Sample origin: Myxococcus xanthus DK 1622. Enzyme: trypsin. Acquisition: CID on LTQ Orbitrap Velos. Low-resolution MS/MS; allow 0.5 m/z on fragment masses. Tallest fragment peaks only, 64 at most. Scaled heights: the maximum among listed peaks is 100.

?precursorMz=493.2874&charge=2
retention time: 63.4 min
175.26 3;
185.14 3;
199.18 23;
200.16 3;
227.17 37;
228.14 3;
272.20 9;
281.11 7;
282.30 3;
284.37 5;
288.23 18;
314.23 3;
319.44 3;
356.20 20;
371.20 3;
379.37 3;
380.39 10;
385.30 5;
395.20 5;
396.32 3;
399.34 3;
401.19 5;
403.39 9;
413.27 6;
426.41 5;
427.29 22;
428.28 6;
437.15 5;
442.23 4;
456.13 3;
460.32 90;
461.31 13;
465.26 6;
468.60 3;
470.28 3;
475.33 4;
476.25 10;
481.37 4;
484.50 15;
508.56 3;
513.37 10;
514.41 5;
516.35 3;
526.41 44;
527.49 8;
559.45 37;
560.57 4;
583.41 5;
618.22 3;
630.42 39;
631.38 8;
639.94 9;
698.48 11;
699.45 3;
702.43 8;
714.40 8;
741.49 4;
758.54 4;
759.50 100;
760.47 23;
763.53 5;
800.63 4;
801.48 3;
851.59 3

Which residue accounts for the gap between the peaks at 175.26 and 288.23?
Observed 112.97, residue mass 113.08, matched to leucine or isoleucine (L/I).

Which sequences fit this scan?
LLEAVGDLR
Reliability: 0.99

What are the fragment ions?
175.26 y1; 199.18 a2; 227.17 b2; 288.23 y2; 356.20 b3; 380.39 y7++; 385.30 y3-H2O; 399.34 a4; 403.39 y3; 427.29 b4; 428.28 b4 isotope; 442.23 y4-H2O; 460.32 y4; 461.31 y4 isotope; 484.50 precursor-H2O++; 526.41 b5; 527.49 b5 isotope; 559.45 y5; 560.57 y5 isotope; 583.41 b6; 630.42 y6; 631.38 y6 isotope; 698.48 b7; 699.45 b7 isotope; 741.49 y7-H2O; 759.50 y7; 760.47 y7 isotope

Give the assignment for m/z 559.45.
It is y5 at m/z 559.45: the last 5 residues (VGDLR), charge 1+.

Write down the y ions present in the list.
y1, y2, y3, y4, y5, y6 and y7.